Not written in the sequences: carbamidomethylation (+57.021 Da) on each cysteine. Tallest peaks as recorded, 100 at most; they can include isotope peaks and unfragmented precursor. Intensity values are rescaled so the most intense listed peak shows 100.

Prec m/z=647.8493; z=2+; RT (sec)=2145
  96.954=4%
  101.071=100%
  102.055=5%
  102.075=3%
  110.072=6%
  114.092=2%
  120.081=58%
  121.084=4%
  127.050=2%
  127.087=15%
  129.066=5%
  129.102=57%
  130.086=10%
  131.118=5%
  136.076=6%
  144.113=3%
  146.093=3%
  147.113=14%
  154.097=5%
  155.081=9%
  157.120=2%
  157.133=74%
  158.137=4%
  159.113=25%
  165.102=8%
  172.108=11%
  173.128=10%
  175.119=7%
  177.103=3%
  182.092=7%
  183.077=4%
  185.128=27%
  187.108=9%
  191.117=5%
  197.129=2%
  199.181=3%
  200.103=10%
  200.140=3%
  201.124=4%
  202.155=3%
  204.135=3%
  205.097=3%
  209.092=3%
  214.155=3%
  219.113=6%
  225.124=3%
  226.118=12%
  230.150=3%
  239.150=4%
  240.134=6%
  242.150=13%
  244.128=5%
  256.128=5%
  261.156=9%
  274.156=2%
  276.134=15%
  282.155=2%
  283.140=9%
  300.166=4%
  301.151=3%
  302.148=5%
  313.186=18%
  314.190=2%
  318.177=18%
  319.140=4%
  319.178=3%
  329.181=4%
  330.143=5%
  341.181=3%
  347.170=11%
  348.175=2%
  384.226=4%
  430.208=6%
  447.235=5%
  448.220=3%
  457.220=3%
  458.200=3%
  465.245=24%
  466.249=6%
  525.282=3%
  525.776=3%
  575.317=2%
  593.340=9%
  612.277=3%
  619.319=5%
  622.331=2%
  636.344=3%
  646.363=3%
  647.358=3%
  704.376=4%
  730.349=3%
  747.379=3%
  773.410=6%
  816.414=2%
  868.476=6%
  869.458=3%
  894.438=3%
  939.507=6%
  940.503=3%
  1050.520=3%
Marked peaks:
147.113,y(1)
261.156,y(2)
318.177,y(3)
465.245,y(4)
636.344,y(5)
185.128,b(2)
313.186,b(3)
384.226,b(4)
129.102,y(1)-18
130.086,y(1)-17
244.128,y(2)-17
300.166,y(3)-18
301.151,y(3)-17
447.235,y(4)-18
448.220,y(4)-17
619.319,y(5)-17
747.379,y(6)-17
894.438,y(7)-17
157.133,a(2)
319.140,int(FGN)
347.170,int(QAF)
101.071,immonium Q
120.081,immonium F
102.075,immonium Q 13C
121.084,immonium F 13C
158.137,a(2) 13C
314.190,b(3) 13C
319.178,y(3) 13C
348.175,int(QAF) 13C
466.249,y(4) 13C
Peptide candidates:
1. ALQAFQK[Carbamyl]FGNK (confidence 0.85)
2. something unlisted (confidence 0.15)
Modifications: carbamylation on K7 | Calculated mass: 1293.6830 Da | Intensity explained: 57% | Bond coverage: 8 of 10 | Measured neutral mass: 1293.684 Da | Order not fixed by the main ion series: A1-L2, F5-Q6

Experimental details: The digesting enzyme was trypsin. Fragmentation | HCD.